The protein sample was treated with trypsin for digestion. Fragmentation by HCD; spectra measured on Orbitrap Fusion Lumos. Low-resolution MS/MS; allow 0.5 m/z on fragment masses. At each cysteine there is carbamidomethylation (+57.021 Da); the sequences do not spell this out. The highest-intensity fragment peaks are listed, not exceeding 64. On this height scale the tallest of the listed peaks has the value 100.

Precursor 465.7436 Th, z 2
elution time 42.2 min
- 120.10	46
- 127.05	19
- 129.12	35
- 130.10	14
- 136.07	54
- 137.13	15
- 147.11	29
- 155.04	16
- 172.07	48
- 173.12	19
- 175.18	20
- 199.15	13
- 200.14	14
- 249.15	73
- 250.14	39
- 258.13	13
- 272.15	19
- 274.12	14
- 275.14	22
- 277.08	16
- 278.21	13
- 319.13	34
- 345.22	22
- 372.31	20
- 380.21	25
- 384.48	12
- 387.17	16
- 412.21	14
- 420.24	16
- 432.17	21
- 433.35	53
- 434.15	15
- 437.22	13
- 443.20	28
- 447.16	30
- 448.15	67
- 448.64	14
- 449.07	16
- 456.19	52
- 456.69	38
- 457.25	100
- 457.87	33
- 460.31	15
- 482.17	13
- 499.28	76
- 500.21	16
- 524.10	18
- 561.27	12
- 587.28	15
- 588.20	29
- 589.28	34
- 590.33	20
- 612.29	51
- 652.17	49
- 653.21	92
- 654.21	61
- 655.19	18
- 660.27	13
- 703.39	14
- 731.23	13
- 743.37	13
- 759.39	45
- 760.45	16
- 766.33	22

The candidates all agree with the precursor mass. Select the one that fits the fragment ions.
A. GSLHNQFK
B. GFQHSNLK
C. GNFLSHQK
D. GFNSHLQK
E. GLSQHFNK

Answer: C
How many b and y ions match? 4 for A, 2 for B, 12 for C, 6 for D and 5 for E.

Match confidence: high, 99%
Identified fragments: 147.11 = y1 +K | 275.14 = y2 +Q | 412.21 = y3 +H | 499.28 = y4 +S | 612.29 = y5 +L | 759.39 = y6 +F | 380.21 = y6++ | 437.22 = y7++ +N | 172.07 = b2 +GN | 319.13 = b3 +F | 432.17 = b4 +L | 129.12 = y1-H2O | 258.13 = y2-NH3 | 155.04 = b2-NH3 | 766.33 = b7-H2O | 456.69 = precursor-H2O++ | 120.10 = imm F | 500.21 = y4 M+1 | 760.45 = y6 M+1